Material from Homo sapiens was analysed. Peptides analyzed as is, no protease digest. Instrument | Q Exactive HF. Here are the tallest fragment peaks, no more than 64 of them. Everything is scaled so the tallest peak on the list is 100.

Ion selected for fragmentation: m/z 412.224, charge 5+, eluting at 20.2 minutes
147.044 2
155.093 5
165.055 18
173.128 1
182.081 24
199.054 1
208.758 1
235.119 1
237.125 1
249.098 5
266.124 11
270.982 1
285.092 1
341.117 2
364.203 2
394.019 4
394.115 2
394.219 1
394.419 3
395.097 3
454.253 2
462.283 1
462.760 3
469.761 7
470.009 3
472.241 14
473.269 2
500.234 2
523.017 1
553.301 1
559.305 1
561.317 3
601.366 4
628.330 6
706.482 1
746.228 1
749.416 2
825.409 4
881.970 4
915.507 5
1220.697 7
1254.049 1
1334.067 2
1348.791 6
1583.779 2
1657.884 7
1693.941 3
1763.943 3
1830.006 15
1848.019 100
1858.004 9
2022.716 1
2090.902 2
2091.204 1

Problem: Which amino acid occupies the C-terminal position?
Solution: Tyrosine, i.e. Y.

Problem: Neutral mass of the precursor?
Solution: The expression (m/z − 1.00728) × 5 evaluates to 2056.084 Da.

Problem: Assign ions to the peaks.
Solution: y1 +Y at 182.081, b2 +HQ at 266.124, b4 +PH at 500.234, b5 +K at 628.330, b6^2 +V at 364.203, b14^3 at 559.305, b15^2 +S at 881.970, b2-NH3 at 249.098, b14-H2O at 1657.884, b16-H2O at 1858.004, a4 at 472.241, int PHKV at 462.283

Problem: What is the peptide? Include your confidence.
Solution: HQPHKVTQYKKGKDSLY
Estimated confidence: 99%

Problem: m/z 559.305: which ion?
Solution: What appears at m/z 559.305 is b14^3, namely the first 14 residues (HQPHKVTQYKKGKD), charge 3+.

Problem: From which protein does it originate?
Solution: Large ribosomal subunit protein eL42 (RPL36A, P83881), residues 18 to 34 (not unique: other genes encoding it, 1).

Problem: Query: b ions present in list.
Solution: b2, b4, b5, b6, b14 and b15.